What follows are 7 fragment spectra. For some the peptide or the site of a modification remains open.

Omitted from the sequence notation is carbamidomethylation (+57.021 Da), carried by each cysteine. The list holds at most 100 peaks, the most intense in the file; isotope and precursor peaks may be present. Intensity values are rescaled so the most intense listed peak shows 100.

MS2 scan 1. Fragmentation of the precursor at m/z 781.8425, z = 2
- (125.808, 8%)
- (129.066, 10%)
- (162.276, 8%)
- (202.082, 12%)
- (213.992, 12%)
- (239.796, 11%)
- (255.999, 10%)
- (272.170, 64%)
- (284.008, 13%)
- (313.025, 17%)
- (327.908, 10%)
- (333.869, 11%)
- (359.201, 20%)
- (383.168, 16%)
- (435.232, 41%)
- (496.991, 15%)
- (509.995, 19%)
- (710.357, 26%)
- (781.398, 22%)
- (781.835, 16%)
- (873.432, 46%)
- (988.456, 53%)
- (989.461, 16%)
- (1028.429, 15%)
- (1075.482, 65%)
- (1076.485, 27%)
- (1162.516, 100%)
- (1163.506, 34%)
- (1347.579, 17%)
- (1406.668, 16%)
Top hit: GASGGASSDYGAFYPR [0.99]
Fragment matches: b(2) 129.066; internal-SGG 202.082; y(2) 272.170; b(6)-H2O 383.168; y(3) 435.232; y(6) 710.357; y(7) 873.432; y(8) 988.456; y(8)+i 989.461; y(9) 1075.482; y(9)+i 1076.485; y(10) 1162.516; y(13) 1347.579

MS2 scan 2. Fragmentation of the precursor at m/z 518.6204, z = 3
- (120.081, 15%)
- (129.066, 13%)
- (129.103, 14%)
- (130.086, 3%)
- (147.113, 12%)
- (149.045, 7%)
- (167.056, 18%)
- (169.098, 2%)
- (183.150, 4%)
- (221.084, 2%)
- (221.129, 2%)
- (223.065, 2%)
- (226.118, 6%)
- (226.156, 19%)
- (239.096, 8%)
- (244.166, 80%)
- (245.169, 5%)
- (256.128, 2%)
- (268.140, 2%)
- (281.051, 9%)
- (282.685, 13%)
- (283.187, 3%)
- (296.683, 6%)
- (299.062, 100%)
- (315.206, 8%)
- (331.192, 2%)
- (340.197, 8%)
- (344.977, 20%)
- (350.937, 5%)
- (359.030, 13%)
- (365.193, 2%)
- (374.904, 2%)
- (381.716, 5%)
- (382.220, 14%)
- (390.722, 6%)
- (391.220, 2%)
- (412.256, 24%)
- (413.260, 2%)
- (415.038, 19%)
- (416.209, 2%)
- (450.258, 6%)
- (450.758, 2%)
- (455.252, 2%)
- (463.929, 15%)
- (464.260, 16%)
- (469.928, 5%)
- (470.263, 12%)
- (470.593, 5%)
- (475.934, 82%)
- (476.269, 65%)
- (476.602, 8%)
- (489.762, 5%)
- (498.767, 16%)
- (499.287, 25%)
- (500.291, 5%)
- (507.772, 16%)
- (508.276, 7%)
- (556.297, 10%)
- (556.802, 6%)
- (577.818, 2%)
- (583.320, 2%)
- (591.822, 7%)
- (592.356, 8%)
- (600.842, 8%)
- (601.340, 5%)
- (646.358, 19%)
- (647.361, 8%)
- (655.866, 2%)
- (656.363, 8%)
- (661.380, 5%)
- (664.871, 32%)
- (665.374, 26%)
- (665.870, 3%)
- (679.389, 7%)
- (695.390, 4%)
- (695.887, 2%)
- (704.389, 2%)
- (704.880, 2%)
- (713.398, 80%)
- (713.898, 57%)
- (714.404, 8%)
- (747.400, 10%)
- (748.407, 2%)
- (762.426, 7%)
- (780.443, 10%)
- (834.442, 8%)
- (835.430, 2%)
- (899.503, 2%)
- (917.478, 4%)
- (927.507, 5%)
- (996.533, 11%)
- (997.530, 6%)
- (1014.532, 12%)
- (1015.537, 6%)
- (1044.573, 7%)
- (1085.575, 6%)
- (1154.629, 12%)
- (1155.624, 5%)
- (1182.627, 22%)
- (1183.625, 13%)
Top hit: GAPQRPLSTFSPAPK [0.99]
Fragment matches: F immonium 120.081; b(2) 129.066; y(1)-H2O 129.103; y(1)-NH3 130.086; y(1) 147.113; b(3) 226.118; y(2)-H2O 226.156; y(2) 244.166; y(2)+i 245.169; internal-SPA 256.128; y(3) 315.206; internal-PQR 382.220; y(4) 412.256; y(4)+i 413.260; y(13)³⁺ 475.934; y(13)³⁺+i 476.269; y(13)³⁺+2i 476.602; y(5) 499.287; y(5)+i 500.291; internal-PQRPL 592.356; y(11)²⁺ 600.842; y(11)²⁺+i 601.340; y(6) 646.358; y(6)+i 647.361; y(12)-H2O²⁺ 655.866; y(12)-NH3²⁺ 656.363; y(12)²⁺ 664.871; y(12)²⁺+i 665.374; y(12)²⁺+2i 665.870; internal-PQRPLS 679.389; y(13)-H2O²⁺ 704.389; y(13)-NH3²⁺ 704.880; y(13)²⁺ 713.398; y(13)²⁺+i 713.898; y(13)²⁺+2i 714.404; y(7) 747.400; y(7)+i 748.407; y(8) 834.442; y(10) 1044.573

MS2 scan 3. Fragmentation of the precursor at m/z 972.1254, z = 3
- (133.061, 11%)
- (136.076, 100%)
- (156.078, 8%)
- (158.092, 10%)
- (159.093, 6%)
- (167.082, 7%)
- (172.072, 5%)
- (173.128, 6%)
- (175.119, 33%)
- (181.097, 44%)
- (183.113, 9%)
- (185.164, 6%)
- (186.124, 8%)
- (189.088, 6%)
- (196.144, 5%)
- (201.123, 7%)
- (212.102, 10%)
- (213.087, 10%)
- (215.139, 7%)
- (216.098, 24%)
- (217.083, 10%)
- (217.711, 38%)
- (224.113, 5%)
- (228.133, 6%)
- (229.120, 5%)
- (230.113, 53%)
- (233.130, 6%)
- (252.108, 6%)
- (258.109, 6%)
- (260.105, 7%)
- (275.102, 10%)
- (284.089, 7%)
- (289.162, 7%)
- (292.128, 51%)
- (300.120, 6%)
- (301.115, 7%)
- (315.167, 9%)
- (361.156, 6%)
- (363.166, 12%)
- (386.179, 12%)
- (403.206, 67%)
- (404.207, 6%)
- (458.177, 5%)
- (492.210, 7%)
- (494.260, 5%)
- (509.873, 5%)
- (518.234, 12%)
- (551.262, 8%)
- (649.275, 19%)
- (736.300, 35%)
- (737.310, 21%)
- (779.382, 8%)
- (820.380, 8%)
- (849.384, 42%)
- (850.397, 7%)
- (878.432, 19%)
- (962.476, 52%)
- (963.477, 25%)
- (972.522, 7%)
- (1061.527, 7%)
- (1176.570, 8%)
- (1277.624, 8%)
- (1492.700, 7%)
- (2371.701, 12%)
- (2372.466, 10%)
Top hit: YQAELSQMQTQISETN(deam)VILSMDNNR [0.80]; YQAELSQMQTQISETNVILSMDNNR with an M+1 precursor [0.05]; YQAELSQMQTQ(deam)ISETNVILSMDNNR [0.05]
Fragment matches (first sequence): Y immonium 136.076; y(1)-NH3 158.092; internal-LS-CO 173.128; y(1) 175.119; internal-LS-H2O 183.113; internal-SE-CO 189.088; internal-LS 201.123; internal-QT-H2O 212.102; internal-SQ 216.098; internal-SE 217.083; internal-QT 230.113; internal-QM 260.105; b(2)-NH3 275.102; y(2) 289.162; b(2) 292.128; internal-MQT 361.156; b(3) 363.166; y(3)-NH3 386.179; y(3) 403.206; y(3)+i 404.207; b(4) 492.210; y(4) 518.234; y(5) 649.275; y(6) 736.300; y(6)+i 737.310; b(7) 820.380; y(7) 849.384; y(8) 962.476; y(8)+i 963.477; y(9) 1061.527; y(10) 1176.570; y(11) 1277.624

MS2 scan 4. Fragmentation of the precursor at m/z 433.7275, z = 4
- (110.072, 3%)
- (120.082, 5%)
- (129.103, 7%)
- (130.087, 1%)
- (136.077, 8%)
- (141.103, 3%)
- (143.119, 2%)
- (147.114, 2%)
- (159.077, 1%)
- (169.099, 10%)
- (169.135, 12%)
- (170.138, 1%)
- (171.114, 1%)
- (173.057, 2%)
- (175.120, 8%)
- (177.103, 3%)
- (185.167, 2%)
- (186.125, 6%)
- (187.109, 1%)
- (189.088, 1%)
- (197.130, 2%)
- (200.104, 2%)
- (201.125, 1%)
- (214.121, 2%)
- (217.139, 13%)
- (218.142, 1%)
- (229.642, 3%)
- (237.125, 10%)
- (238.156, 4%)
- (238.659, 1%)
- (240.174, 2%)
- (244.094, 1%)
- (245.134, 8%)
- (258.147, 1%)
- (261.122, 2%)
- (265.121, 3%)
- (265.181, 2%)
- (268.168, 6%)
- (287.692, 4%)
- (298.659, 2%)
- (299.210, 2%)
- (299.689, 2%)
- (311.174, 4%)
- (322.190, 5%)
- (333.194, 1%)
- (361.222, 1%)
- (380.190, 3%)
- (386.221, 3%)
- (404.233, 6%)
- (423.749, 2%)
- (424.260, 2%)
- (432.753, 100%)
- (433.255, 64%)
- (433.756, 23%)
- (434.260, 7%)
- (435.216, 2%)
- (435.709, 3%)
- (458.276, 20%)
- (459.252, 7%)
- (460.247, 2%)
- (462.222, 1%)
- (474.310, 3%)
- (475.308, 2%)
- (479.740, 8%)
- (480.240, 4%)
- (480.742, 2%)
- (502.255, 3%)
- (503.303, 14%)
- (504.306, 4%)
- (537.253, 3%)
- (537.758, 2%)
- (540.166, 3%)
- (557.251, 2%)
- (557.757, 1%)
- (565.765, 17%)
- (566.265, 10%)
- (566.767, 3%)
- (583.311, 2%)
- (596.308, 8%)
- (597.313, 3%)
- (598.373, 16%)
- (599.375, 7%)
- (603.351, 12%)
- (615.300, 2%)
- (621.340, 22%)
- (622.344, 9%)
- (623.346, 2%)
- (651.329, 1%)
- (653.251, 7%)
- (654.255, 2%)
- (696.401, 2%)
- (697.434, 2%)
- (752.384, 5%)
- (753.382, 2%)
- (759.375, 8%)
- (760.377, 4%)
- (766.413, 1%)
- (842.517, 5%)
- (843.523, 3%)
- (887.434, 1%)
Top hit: GFKAVVGDAQYHHFR [0.99]
Fragment matches: H immonium 110.072; F immonium 120.082; Y immonium 136.077; y(1) 175.120; a(2) 177.103; internal-GDA 244.094; y(4)²⁺ 298.659; internal-KAV 299.210; y(2) 322.190; b(3) 333.194; y(5)²⁺ 380.190; b(4)-H2O 386.221; b(4) 404.233; y(6)-NH3²⁺ 435.709; y(3) 459.252; a(5) 475.308; y(7)²⁺ 479.740; y(7)²⁺+i 480.240; y(7)²⁺+2i 480.742; b(5) 503.303; b(5)+i 504.306; y(8)²⁺ 537.253; y(8)²⁺+i 537.758; y(9)-NH3²⁺ 557.251; y(9)-NH3²⁺+i 557.757; y(9)²⁺ 565.765; y(9)²⁺+i 566.265; y(9)²⁺+2i 566.767; y(4) 596.308; y(4)+i 597.313; y(10)²⁺ 615.300; y(5) 759.375; y(5)+i 760.377; y(6) 887.434

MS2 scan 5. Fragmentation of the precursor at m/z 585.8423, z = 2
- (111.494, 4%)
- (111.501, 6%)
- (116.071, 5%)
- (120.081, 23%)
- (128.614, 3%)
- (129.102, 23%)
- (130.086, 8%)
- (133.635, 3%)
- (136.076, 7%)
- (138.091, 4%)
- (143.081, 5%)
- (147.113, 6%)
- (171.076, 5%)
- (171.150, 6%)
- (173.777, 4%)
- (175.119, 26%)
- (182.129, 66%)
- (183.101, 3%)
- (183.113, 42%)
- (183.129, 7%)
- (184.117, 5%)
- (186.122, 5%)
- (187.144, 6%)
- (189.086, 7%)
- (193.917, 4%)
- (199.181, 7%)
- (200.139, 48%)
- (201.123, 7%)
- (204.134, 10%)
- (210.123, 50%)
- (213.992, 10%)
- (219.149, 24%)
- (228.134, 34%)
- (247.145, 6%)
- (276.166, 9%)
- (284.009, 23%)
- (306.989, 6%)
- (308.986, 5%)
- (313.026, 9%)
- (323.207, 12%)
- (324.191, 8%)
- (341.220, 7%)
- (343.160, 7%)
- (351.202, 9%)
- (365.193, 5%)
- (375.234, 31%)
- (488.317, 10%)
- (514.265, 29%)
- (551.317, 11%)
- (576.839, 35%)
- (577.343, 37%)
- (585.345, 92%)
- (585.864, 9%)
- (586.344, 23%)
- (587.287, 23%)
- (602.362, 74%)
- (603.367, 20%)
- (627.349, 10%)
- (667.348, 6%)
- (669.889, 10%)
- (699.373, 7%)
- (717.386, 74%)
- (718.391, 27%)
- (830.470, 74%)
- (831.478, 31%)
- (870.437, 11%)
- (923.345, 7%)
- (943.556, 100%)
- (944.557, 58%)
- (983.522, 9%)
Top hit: QVILDNIVTR [0.99]
Fragment matches: y(1) 175.119; internal-VT-H2O 183.113; internal-VT-H2O+i 184.117; a(2) 200.139; internal-VT 201.123; b(2)-H2O 210.123; b(2) 228.134; y(2) 276.166; b(3)-H2O 323.207; b(3)-NH3 324.191; b(3) 341.220; internal-LDN 343.160; y(3) 375.234; y(4) 488.317; b(5)-H2O 551.317; precursor-H2O²⁺ 576.839; precursor-H2O²⁺+i 577.343; y(5) 602.362; y(5)+i 603.367; y(6)-H2O 699.373; y(6) 717.386; y(6)+i 718.391; y(7) 830.470; y(7)+i 831.478; y(8) 943.556; y(8)+i 944.557

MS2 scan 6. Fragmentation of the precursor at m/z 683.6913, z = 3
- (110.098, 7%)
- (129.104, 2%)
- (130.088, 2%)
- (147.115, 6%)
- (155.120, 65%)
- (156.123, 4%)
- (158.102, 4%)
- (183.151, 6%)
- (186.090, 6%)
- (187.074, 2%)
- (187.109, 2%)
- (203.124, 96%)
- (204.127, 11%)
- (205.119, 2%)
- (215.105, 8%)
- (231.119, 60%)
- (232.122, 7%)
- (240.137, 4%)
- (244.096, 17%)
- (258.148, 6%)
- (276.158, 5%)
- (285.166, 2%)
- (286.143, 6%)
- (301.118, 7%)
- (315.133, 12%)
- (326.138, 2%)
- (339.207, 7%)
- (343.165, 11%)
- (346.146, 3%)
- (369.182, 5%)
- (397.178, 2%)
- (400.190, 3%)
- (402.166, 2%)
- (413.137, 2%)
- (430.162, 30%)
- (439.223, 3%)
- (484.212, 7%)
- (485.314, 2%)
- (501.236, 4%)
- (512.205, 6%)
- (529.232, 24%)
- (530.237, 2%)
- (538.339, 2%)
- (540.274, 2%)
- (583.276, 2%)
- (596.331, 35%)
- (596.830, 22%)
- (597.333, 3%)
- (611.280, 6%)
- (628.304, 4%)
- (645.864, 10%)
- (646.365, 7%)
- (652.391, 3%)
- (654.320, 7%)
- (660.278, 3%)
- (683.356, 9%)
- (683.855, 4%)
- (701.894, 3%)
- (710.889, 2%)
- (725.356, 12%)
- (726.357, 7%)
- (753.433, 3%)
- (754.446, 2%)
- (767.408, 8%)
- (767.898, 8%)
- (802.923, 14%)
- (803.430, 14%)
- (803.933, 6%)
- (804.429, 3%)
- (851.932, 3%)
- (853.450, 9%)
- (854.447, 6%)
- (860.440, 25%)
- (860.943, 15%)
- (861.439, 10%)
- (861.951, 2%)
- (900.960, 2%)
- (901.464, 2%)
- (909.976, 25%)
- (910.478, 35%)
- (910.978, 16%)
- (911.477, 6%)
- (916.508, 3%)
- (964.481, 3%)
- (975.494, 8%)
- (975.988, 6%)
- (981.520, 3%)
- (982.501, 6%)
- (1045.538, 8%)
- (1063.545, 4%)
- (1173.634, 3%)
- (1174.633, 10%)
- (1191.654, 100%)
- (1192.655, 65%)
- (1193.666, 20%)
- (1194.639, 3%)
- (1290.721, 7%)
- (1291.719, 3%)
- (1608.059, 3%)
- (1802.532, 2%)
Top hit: VMVDANEVPIQ(deam)KMFEKLG [0.90]
Fragment matches: internal-AN 186.090; internal-DA 187.074; internal-VD-CO 187.109; a(2) 203.124; a(2)+i 204.127; internal-VD 215.105; b(2) 231.119; b(2)+i 232.122; internal-NE 244.096; internal-Q(deam)K 258.148; internal-VDA 286.143; internal-DAN 301.118; internal-ANE 315.133; internal-NEV 343.165; internal-MVD 346.146; internal-DANE 430.162; y(10)²⁺ 596.331; y(10)²⁺+i 596.830; y(10)²⁺+2i 597.333; y(11)²⁺ 645.864; y(11)²⁺+i 646.365; y(13)²⁺ 767.408; y(14)²⁺ 802.923; y(14)²⁺+i 803.430; y(14)²⁺+2i 803.933; y(14)²⁺+3i 804.429; y(15)-NH3²⁺ 851.932; y(15)²⁺ 860.440; y(15)²⁺+i 860.943; y(15)²⁺+2i 861.439; y(16)²⁺ 909.976; y(16)²⁺+i 910.478; y(16)²⁺+2i 910.978; y(16)²⁺+3i 911.477; y(8)-NH3 964.481; y(17)²⁺ 975.494; y(17)²⁺+i 975.988; y(8) 981.520; y(10)-H2O 1173.634; y(10)-NH3 1174.633; y(10) 1191.654; y(10)+i 1192.655; y(10)+2i 1193.666; y(11) 1290.721; y(11)+i 1291.719

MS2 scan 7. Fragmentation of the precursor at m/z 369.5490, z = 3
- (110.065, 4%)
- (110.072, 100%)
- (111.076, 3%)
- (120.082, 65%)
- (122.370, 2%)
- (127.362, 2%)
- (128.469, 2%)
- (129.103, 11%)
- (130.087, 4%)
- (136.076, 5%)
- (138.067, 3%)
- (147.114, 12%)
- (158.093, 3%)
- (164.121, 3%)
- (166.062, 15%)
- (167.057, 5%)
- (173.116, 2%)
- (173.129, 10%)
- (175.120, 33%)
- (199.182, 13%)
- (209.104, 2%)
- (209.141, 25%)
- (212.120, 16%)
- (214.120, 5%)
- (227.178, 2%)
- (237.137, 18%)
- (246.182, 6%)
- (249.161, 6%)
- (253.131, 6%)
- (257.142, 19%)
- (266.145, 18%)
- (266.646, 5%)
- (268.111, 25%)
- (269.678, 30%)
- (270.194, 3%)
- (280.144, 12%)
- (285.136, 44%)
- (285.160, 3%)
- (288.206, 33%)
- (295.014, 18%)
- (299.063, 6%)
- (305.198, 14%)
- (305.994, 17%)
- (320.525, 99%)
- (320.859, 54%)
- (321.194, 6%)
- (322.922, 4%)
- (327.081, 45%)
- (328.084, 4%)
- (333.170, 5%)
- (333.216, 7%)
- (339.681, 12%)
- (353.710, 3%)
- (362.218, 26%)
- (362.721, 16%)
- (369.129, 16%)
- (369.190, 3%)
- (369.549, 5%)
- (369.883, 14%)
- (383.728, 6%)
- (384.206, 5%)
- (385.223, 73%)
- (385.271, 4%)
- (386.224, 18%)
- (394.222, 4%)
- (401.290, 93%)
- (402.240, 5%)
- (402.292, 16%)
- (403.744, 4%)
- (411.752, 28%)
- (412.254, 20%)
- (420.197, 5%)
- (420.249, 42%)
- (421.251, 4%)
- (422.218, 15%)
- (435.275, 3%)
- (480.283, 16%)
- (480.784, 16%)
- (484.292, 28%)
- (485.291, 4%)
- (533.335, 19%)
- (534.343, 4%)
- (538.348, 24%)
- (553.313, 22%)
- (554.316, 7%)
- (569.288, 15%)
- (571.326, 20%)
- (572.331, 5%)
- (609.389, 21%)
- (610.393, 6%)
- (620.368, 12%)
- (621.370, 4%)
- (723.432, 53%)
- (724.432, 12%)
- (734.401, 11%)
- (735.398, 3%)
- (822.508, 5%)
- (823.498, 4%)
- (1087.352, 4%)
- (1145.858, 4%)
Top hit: FHVNAHLIR [0.99]
Fragment matches: H immonium 110.072; H immonium+i 111.076; F immonium 120.082; y(1)-NH3 158.093; y(1) 175.120; internal-LI-CO 199.182; internal-AH 209.104; internal-HV-CO 209.141; internal-VN 214.120; internal-LI 227.178; internal-HV 237.137; a(2) 257.142; y(4)²⁺ 269.678; y(2)-H2O 270.194; b(2) 285.136; internal-VNA 285.160; y(2) 288.206; y(5)²⁺ 305.198; y(8)³⁺ 320.525; y(8)³⁺+i 320.859; y(8)³⁺+2i 321.194; y(6)-NH3²⁺ 353.710; y(6)²⁺ 362.218; y(6)²⁺+i 362.721; precursor³⁺ 369.549; b(3) 384.206; y(3) 401.290; y(3)+i 402.292; y(7)²⁺ 411.752; y(7)²⁺+i 412.254; internal-HVNA 422.218; internal-AHLI 435.275; y(8)²⁺ 480.283; y(8)²⁺+i 480.784; y(4) 538.348; b(5) 569.288; y(5) 609.389; y(5)+i 610.393; y(6) 723.432; y(6)+i 724.432; y(7) 822.508

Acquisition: Origin (species): Homo sapiens. MS/MS fragmentation: HCD.